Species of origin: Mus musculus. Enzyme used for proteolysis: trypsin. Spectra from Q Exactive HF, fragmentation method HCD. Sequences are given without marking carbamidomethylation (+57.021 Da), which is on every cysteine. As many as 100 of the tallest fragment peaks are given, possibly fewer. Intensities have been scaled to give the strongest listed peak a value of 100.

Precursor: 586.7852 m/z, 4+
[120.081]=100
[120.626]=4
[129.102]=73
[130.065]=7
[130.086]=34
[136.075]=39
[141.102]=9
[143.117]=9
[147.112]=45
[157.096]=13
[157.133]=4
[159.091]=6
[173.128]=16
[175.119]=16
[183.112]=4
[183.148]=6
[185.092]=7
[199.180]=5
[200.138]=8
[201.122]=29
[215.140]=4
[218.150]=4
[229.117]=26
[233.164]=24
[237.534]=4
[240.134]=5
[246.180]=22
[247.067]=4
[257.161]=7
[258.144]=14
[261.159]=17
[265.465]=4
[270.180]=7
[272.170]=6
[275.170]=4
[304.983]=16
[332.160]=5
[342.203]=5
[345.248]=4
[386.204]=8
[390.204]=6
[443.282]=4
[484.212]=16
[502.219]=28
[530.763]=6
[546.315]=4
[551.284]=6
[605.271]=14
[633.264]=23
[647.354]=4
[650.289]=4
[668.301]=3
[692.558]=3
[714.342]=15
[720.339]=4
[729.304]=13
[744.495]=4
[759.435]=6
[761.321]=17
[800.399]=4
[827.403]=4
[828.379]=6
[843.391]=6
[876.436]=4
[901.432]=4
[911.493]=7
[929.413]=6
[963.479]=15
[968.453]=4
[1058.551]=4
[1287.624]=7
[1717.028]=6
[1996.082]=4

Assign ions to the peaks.
y_1 = 147.11; y_2 = 275.17; y_4 = 551.28; y_5 = 714.34; y_6 = 843.39; y_10 = 1287.62; b_4 = 502.22; b_5 = 633.26; b_6 = 761.32; b_8 = 929.41; y_1-18 = 129.10; y_1-17 = 130.09; y_2-18 = 257.16; y_2-17 = 258.14; y_3-18 = 386.20; y_16-18(2+) = 963.48; b_4-18 = 484.21; a_5 = 605.27; PS-28 internal = 157.10; PS internal = 185.09; AK internal = 200.14; FL-28 internal = 233.16; FL internal = 261.16; PSF internal = 332.16; FLE internal = 390.20; immonium F = 120.08; immonium Y = 136.08

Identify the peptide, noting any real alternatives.
RDETMQPAKPSFLEYFEQK - 99%

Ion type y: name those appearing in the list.
y1, y2, y4, y5, y6 and y10.

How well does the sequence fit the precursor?
The calculated m/z comes out at 586.7874, for an error of -3.8 ppm.

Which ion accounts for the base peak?
At m/z 120.081: immonium F, corresponding to the immonium ion of phenylalanine.

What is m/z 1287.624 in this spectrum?
That's y_10 at m/z 1287.624, in other words the last 10 residues (PSFLEYFEQK), charge 1+.